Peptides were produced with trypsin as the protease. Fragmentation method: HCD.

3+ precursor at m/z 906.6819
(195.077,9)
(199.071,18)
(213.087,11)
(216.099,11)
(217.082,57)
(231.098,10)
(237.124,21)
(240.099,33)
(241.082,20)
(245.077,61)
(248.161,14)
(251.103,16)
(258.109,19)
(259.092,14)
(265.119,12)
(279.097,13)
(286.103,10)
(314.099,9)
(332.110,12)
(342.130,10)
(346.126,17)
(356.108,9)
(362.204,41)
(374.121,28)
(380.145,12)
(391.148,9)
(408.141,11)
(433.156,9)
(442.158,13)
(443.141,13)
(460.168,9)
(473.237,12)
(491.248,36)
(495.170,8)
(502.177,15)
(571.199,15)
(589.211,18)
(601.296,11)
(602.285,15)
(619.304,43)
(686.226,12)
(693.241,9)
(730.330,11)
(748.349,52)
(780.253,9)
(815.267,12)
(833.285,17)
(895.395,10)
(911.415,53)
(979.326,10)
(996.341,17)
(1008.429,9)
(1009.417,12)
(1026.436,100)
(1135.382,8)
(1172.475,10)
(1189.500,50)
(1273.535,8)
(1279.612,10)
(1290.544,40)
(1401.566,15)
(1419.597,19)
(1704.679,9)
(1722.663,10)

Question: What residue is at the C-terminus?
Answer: That is lysine (K).

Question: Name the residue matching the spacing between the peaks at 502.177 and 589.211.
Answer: The gap equals 87.034 and corresponds to serine (S), which has a residue mass of 87.032.

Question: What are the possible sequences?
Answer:
1. DEEQSDEYSSEETYDYEQENTK [high, 99%]

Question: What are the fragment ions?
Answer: int(ET-18) (213.087) | int(QS) (216.099) | a2 (217.082) | int(ET) (231.098) | y4-18^2 (237.124) | int(EQ-18) (240.099) | int(EE-18) (241.082) | b2 (245.077) | y2 (248.161) | int(YS) (251.103) | int(EQ) (258.109) | int(EE) (259.092) | int(TY) (265.119) | int(YD) (279.097) | int(SDE-18) (314.099) | int(SDE) (332.110) | a3 (346.126) | b3-18 (356.108) | y3 (362.204) | b3 (374.121) | int(EYS) (380.145) | int(DEY) (408.141) | int(SSEE) (433.156) | int(EQSD) (460.168) | y4-18 (473.237) | y4 (491.248) | int(SDEY) (495.170) | b4 (502.177) | b5-18 (571.199) | b5 (589.211) | y5-18 (601.296) | y5-17 (602.285) | y5 (619.304) | b6-18 (686.226) | y6-18 (730.330) | y6 (748.349) | b7-18 (815.267) | b7 (833.285) | y7 (911.415) | b8-17 (979.326) | b8 (996.341) | y8-18 (1008.429) | y8-17 (1009.417) | y8 (1026.436) | y9-17 (1172.475) | y9 (1189.500) | y10-17 (1273.535) | y10 (1290.544) | y11-18 (1401.566) | y11 (1419.597) | y14-18 (1704.679)

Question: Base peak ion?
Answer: m/z 1026.436 is identified as y8, representing the last 8 residues (DYEQENTK), charge 1+.

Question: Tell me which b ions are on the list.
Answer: b2, b3, b4, b5, b7 and b8.

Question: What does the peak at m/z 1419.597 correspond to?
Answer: The peak at m/z 1419.597 is y11: the last 11 residues (ETYDYEQENTK), charge 1+.